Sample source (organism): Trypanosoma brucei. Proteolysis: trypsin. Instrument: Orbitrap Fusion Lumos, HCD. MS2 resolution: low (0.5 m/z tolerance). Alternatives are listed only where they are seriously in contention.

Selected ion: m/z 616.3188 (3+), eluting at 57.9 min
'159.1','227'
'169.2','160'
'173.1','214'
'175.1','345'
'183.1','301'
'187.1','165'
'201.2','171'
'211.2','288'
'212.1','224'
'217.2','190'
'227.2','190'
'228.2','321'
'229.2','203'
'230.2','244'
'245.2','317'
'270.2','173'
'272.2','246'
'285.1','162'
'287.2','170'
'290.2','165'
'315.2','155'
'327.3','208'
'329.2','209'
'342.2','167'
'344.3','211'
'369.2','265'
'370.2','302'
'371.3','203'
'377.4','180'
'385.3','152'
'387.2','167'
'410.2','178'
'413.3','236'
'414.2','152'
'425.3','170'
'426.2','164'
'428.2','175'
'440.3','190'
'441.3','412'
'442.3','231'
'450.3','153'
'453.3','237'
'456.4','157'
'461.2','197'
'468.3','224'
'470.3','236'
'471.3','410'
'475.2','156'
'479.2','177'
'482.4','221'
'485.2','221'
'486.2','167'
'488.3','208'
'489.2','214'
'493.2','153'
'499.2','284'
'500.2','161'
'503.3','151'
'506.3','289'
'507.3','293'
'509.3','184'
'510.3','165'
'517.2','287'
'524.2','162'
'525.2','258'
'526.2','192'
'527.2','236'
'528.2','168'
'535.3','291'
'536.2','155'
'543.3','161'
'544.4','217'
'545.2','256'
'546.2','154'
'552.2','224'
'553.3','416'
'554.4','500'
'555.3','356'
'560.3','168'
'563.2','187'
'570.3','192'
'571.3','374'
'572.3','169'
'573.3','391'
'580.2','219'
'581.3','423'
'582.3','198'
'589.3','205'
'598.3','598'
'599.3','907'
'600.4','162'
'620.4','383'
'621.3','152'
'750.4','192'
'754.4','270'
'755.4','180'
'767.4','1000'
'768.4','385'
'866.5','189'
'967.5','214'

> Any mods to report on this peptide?
None to report.

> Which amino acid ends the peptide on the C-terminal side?
Arginine, R.

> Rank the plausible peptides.
IPPFVPTQTVFNSEDR, confident, 99%

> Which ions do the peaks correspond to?
175.1 y(1) +R; 290.2 y(2) +D; 506.3 y(4) +SE; 620.4 y(5) +N; 767.4 y(6) +F; 866.5 y(7) +V; 967.5 y(8) +T; 599.3 y(10)(2+) +TQ; 211.2 b(2) +IP; 554.4 b(5) +PFV; 272.2 y(2)-H2O; 488.3 y(4)-H2O; 489.2 y(4)-NH3; 183.1 a(2); 621.3 y(5) isotope; 768.4 y(6) isotope

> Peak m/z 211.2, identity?
The ion b(2) accounts for m/z 211.2: the first 2 residues (IP), charge 1+.

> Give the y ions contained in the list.
y1, y2, y4, y5, y6, y7, y8 and y10.

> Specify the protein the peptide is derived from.
Uncharacterized protein (Tb04.1H19.1160, Q584C9), residues 785 to 800.

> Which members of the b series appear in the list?
b2 and b5.